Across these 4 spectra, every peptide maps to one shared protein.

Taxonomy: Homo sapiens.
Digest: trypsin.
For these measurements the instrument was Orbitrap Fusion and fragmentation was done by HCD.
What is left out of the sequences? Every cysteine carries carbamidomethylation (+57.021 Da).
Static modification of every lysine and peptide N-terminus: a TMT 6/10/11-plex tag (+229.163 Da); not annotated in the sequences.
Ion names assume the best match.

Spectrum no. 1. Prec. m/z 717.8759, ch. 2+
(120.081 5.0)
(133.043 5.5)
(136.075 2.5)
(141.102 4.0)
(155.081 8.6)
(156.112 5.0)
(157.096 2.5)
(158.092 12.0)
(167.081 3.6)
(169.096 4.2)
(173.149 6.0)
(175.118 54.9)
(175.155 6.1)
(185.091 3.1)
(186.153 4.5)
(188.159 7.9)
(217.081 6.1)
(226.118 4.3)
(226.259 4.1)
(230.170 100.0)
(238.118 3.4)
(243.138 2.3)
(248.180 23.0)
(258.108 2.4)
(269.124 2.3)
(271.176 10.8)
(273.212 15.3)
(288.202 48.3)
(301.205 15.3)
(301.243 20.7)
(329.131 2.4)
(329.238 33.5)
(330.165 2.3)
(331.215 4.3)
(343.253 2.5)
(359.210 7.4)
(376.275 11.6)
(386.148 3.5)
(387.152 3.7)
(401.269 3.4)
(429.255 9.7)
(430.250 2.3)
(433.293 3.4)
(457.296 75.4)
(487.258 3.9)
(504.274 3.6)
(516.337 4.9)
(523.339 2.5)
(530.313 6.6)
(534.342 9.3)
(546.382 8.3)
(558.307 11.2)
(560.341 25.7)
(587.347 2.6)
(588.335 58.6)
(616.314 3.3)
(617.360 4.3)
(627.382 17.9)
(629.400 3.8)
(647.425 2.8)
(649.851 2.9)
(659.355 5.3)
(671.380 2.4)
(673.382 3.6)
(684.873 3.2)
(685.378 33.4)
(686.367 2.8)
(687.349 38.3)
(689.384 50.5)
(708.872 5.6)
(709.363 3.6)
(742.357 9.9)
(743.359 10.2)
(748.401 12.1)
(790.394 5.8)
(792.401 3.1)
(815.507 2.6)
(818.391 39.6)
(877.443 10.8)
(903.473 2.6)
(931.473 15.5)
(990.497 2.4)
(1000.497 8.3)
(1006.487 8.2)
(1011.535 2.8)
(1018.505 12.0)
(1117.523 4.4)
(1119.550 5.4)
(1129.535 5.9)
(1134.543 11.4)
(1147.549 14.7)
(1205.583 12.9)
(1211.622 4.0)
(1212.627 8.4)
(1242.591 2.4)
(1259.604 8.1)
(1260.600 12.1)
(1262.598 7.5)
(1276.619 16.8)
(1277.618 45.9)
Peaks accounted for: {"y1-NH3": 158.09, "y1": 175.12, "cleaved tag": 230.17, "y2-NH3": 271.18, "a1": 273.21, "y2": 288.20, "b1": 301.21, "int ISE": 330.17, "int QEE": 387.15, "a2": 401.27, "y4": 504.27, "a3": 530.31, "b3": 558.31, "y5": 617.36, "a4": 659.36, "b4": 687.35, "precursor-H2O(2+)": 708.87, "precursor-NH3(2+)": 709.36, "y6": 748.40, "a5": 790.39, "b5": 818.39, "y7": 877.44, "a6": 903.47, "b6": 931.47, "b7-H2O": 1000.50, "y8": 1006.49, "b7": 1018.51, "y9-NH3": 1117.52, "a8": 1119.55, "b8-H2O": 1129.54, "y9": 1134.54, "b8": 1147.55}
Ranking:
- AQEEMISELR, 0.99

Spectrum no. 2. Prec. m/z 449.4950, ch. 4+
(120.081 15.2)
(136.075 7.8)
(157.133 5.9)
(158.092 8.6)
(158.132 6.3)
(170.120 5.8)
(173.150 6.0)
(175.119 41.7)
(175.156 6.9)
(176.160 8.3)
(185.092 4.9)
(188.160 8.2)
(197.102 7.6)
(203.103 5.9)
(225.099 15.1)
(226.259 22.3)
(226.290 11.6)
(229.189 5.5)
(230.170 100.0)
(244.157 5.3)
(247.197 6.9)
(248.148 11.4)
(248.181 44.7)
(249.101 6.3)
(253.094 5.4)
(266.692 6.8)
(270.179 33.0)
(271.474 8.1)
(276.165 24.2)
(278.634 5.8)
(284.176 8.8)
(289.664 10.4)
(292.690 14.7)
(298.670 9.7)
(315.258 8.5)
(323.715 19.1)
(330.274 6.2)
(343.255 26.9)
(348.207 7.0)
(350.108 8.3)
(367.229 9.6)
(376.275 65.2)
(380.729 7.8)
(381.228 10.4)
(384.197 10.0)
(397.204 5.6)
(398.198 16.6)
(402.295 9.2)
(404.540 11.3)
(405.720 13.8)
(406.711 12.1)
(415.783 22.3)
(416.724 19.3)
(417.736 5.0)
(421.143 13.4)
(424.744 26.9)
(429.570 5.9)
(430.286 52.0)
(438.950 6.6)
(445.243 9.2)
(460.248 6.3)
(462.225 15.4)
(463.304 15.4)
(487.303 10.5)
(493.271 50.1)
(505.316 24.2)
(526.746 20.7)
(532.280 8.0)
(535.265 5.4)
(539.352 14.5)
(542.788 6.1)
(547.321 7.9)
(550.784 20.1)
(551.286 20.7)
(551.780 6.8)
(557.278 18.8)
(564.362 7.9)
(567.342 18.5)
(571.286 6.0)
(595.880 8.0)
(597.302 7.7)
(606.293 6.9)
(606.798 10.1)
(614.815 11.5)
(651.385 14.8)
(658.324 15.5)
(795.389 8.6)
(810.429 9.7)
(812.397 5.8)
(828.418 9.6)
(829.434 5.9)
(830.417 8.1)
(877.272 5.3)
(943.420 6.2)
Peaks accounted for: {"y1-NH3": 158.09, "y1": 175.12, "cleaved tag": 230.17, "b3(2+)": 284.18, "a1": 315.26, "y3(2+)": 323.72, "b1": 343.26, "b4(2+)": 348.21, "y4(2+)": 381.23, "b5-NH3(2+)": 397.20, "a2": 402.30, "b5(2+)": 405.72, "y5(2+)": 424.74, "b2": 430.29, "precursor-NH3(4+)": 445.24, "y6(2+)": 493.27, "a3": 539.35, "y7(2+)": 550.78, "y7(2+) iso1": 551.29, "b3": 567.34, "y8-NH3(2+)": 606.29, "y8-NH3(2+) iso1": 606.80, "y8(2+)": 614.82, "b5": 810.43}
Ranking:
- ISHQDHSDKNR, 0.99

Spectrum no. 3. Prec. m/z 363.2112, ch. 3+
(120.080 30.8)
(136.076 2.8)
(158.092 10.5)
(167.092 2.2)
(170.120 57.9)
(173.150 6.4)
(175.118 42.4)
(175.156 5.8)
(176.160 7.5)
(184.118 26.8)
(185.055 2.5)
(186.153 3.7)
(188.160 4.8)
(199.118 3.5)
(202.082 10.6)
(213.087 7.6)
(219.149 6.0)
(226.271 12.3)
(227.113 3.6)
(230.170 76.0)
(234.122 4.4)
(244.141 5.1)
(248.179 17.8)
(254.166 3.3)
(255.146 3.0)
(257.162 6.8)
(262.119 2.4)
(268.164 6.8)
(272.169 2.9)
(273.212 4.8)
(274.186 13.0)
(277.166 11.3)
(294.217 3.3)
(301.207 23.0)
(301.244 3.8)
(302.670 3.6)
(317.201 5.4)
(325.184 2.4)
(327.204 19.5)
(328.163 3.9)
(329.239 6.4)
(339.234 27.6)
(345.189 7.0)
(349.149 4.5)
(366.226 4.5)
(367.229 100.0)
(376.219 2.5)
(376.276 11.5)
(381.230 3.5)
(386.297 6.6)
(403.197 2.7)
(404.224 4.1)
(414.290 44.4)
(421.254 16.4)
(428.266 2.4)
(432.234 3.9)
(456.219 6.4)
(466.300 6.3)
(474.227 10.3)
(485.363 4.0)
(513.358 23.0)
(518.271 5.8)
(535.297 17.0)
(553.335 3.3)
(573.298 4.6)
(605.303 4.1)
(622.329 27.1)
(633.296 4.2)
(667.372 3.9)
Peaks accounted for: {"immonium F": 120.08, "y1-NH3": 158.09, "y1": 175.12, "b1(2+)": 184.12, "int SN": 202.08, "cleaved tag": 230.17, "int NF-CO": 234.12, "y2-NH3": 257.16, "int NF": 262.12, "b3-H2O(2+)": 268.16, "y2": 274.19, "b3(2+)": 277.17, "b4-H2O(2+)": 325.18, "a1": 339.23, "int SNF": 349.15, "b1": 367.23, "y3-NH3": 404.22, "y3": 421.25, "b2": 466.30, "y4-NH3": 518.27, "y4": 535.30, "y5-NH3": 605.30, "y5": 622.33, "b4": 667.37}
Ranking:
- HVSNFVR, 0.99

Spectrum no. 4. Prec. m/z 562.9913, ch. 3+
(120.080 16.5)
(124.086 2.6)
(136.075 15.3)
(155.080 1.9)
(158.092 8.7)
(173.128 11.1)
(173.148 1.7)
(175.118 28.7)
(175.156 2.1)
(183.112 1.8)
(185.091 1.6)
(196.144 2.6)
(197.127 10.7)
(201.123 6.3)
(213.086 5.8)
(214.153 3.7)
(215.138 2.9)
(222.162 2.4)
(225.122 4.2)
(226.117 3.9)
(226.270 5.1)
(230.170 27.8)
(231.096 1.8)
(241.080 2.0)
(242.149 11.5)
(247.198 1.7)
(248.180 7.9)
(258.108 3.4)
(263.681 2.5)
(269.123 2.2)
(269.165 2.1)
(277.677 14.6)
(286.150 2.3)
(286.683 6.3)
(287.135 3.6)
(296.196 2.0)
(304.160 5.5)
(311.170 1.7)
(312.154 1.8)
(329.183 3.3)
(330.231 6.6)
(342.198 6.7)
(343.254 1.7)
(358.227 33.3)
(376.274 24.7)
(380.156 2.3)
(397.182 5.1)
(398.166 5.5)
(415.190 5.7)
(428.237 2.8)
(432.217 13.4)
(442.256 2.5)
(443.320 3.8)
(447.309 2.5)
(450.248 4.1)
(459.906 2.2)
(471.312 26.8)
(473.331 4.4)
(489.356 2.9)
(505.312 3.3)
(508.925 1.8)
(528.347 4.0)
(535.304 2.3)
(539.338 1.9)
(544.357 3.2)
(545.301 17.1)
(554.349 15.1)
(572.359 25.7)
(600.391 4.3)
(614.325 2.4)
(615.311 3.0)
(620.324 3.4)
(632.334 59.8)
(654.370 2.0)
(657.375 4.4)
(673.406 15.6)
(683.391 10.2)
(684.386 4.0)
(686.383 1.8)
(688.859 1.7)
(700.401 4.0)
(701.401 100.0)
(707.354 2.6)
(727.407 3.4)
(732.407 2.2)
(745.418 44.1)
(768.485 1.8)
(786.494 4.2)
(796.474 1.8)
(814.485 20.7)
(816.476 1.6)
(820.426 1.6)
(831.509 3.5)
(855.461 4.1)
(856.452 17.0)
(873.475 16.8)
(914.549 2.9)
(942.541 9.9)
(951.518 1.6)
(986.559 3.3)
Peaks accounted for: {"y1-NH3": 158.09, "int LS-CO": 173.13, "y1": 175.12, "int LS-H2O": 183.11, "int LT-H2O": 197.13, "int LS": 201.12, "int TE-H2O": 213.09, "int LQ-CO": 214.15, "int LT": 215.14, "cleaved tag": 230.17, "int TE": 231.10, "int LQ": 242.15, "int QE": 258.11, "y2-H2O": 286.15, "y2-NH3": 287.14, "y2": 304.16, "int QLS-H2O": 311.17, "int QLS": 329.18, "a1": 330.23, "b1": 358.23, "y3-NH3": 415.19, "y7-H2O(2+)": 428.24, "y3": 432.22, "a2": 443.32, "b2": 471.31, "y4": 545.30, "b3-H2O": 554.35, "b3": 572.36, "y5-H2O": 614.33, "y5-NH3": 615.31, "y5": 632.33, "a4": 673.41, "b4-H2O": 683.39, "b4": 701.40, "y6-H2O": 727.41, "y6": 745.42, "a5": 786.49, "b5-H2O": 796.47, "b5": 814.49, "y7-H2O": 855.46, "y7-NH3": 856.45, "y7": 873.48, "a6": 914.55, "b6": 942.54, "y8": 986.56}
Ranking:
- QLTELQLSLQER, 0.99

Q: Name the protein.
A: Citron Rho-interacting kinase (CIT, O14578).